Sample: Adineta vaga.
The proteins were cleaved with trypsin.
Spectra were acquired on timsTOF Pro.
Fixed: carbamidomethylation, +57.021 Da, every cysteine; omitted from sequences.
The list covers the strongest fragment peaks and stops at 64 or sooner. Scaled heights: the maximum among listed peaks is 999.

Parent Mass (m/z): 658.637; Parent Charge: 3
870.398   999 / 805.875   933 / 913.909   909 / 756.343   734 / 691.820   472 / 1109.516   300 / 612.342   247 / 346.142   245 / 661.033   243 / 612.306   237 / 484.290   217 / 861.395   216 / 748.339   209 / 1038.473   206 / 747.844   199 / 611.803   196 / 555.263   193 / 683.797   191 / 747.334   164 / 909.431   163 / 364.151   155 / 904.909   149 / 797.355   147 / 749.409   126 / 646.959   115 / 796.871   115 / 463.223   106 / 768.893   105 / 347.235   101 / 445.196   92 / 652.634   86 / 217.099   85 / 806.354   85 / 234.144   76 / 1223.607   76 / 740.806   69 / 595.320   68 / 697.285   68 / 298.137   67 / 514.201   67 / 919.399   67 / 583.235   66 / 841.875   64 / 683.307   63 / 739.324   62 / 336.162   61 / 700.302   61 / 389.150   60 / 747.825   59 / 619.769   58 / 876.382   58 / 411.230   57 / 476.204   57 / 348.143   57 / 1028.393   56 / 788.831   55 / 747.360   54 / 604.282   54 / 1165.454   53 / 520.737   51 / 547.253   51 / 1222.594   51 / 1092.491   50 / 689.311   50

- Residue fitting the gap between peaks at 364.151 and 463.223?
  The residue mass of valine (V) is 99.068, which matches the gap of 99.072.

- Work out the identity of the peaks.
  234.14 -> y2, 347.24 -> y3, 484.29 -> y4, 612.34 -> y5, 749.41 -> y6, 909.43 -> y7, 1038.47 -> y8, 1109.52 -> y9, 555.26 -> y9 2+, 1222.59 -> y10, 611.80 -> y10 2+, 691.82 -> y11 2+, 756.34 -> y12 2+, 805.88 -> y13 2+, 870.40 -> y14 2+, 913.91 -> y15 2+, 364.15 -> b3, 463.22 -> b4, 595.32 -> y5-NH3, 1092.49 -> y9-NH3, 683.31 -> y11-NH3 2+, 747.33 -> y12-H2O 2+, 747.83 -> y12-NH3 2+, 796.87 -> y13-H2O 2+, 797.36 -> y13-NH3 2+, 861.40 -> y14-H2O 2+, 904.91 -> y15-H2O 2+, 217.10 -> b2-H2O, 346.14 -> b3-H2O, 652.63 -> p-H2O 3+, 389.15 -> internal VEC, 445.20 -> internal SEVE, 612.31 -> y10 2+ iso1, 1223.61 -> y10 iso1

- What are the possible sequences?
  FSEVECLAECHQHLSK
Confidence: very strong, 99%

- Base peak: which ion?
  Assignment for m/z 870.398: y14 2+, i.e. the last 14 residues (EVECLAECHQHLSK), charge 2+.

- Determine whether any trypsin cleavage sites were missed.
  Missed sites: 0.

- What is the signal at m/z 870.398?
  The annotation at m/z 870.398 is y14 2+, which stands for the last 14 residues (EVECLAECHQHLSK), charge 2+.